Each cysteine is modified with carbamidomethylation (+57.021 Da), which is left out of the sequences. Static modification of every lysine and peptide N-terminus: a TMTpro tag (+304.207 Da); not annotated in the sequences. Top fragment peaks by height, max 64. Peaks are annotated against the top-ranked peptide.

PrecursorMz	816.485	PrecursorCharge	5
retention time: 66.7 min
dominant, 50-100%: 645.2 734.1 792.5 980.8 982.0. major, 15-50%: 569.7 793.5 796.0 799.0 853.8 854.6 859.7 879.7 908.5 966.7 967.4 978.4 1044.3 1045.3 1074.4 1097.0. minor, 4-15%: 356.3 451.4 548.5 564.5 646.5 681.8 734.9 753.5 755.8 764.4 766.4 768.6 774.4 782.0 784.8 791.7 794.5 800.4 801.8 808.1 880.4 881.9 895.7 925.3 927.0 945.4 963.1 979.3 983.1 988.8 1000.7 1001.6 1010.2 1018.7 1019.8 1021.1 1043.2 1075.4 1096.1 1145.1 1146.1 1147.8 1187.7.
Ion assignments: 645.2 (y3) | 792.5 (b5) | 793.5 (b5 M+1) | 978.4 (y15^3) | 1074.4 (b14^2) | 853.8 (y7^2) | 966.7 (y9^2) | 1147.8 (b8) | 564.5 (b3) | 451.4 (y1) | 1096.1 (y11^2) | 755.8 (y5^2) | 945.4 (b12^2) | 548.5 (y2) | 774.4 (b5-H2O) | 1018.7 (b7) | 895.7 (b11^2)
Candidate: GSDLDPEEPIKVEEPEPVKKPPK
Probability correct: 99%
PTMs: only the fixed ones
Formula: C154[13C]35H310N32[15N]10O54
Calculated mass: 4077.3680 Da
Cleavages seen: 12 of 22
Source protein: SKA complex subunit 1 (SKA1, Q96BD8)
Taxon: Homo sapiens
Neutral mass: 4077.389 Da
Order taken from the database: G1-D3, L4-D5, P6-E7, P9-K11, P15-E16, P17-V18

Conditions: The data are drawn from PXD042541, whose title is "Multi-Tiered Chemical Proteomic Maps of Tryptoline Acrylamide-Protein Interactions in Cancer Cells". The sample under study is from Homo sapiens. The study maps protein targets of stereochemically defined, alkyne-tagged tryptoline acrylamide electrophiles (stereoprobes) in human cancer cells. It combines protein-directed and cysteine-directed activity-based protein profiling of compound-treated cells. Each run appears to combine several compound treatments in one multiplexed sample. Sample details: strain: Ramos; material: cells. Digestion protease: trypsin. Fragmentation type: CID. Expect fragment mass errors of up to 0.5 m/z.